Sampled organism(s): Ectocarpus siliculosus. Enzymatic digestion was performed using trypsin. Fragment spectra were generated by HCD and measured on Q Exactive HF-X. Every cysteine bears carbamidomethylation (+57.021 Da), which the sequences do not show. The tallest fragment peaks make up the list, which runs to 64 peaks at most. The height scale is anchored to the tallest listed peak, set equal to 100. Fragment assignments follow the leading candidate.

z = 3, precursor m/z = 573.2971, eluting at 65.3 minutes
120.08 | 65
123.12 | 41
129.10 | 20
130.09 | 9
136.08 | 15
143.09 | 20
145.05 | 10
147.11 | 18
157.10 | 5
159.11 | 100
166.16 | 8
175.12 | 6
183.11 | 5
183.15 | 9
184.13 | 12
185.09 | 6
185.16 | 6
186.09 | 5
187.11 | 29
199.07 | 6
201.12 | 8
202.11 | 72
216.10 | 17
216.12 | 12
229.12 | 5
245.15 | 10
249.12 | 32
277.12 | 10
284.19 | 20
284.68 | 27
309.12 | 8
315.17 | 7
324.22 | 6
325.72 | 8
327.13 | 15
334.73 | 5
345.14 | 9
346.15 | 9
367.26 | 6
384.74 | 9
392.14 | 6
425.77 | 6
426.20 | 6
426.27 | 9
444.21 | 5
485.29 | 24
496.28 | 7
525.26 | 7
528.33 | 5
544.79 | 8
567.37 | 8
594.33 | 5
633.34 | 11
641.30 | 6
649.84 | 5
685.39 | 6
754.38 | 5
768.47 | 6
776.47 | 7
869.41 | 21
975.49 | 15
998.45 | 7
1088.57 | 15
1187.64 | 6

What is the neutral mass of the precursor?
It comes to 1716.869 Da, via (m/z − 1.00728) × 3.

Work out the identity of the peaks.
* 159.11 = a2
* 187.11 = b2
* 129.10 = y1-H2O
* 147.11 = y1
* 327.13 = internal ESQ-H2O
* 1088.57 = y9
* 136.08 = immonium Y
* 975.49 = y8
* 633.34 = y5
* 345.14 = internal ESQ
* 130.09 = y1-NH3
* 544.79 = y9^2
* 315.17 = internal SQV
* 496.28 = y4
* 1187.64 = y10
* 649.84 = y11-NH3^2
* 594.33 = y10^2
* 444.21 = internal VESQ

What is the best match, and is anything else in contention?
SVESQVLDQVHSYVK (secure, 99%)

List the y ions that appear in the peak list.
y1, y4, y5, y8, y9 and y10.

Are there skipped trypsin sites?
No, none.